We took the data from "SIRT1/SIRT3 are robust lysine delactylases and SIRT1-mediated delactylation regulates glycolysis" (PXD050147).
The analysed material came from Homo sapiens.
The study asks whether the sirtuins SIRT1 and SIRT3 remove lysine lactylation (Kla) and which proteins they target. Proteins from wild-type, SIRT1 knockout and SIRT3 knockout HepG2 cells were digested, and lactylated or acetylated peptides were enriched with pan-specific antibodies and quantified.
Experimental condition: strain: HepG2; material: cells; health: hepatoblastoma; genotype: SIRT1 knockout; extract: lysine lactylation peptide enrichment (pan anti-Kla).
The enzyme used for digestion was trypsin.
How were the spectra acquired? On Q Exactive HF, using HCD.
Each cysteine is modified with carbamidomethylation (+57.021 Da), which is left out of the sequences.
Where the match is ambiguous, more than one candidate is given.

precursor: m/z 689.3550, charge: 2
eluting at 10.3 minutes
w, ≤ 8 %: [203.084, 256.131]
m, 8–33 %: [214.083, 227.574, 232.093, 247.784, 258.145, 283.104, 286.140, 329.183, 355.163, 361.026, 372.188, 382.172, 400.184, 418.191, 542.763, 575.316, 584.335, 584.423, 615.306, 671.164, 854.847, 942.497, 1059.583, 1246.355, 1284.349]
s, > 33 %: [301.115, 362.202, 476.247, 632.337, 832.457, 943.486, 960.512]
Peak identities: 362.20 is y_3, 476.25 is y_4, 575.32 is y_5, 632.34 is y_6, 832.46 is y_7, 960.51 is y_8, 1059.58 is y_9, 232.09 is b_3, 418.19 is b_5, 258.15 is y_2-NH3, 615.31 is y_6-NH3, 942.50 is y_8-H2O, 943.49 is y_8-NH3, 214.08 is b_3-H2O, 301.12 is b_4-H2O, 400.18 is b_5-H2O, 329.18 is internal QK(lac)
Best match: SGSSVQK(lac)GVNSQK (high, 90%)
PTMs: lactylation on K7
Molecular formula: C55H96N18O23
Theoretical neutral mass: 1376.6896 Da
Mass error: +4.3 ppm
Cleavages seen: 8 of 12
Taxon: Homo sapiens
Observed mass: 1376.695 Da
Stretches of unproven order: S1-S3, S11-K13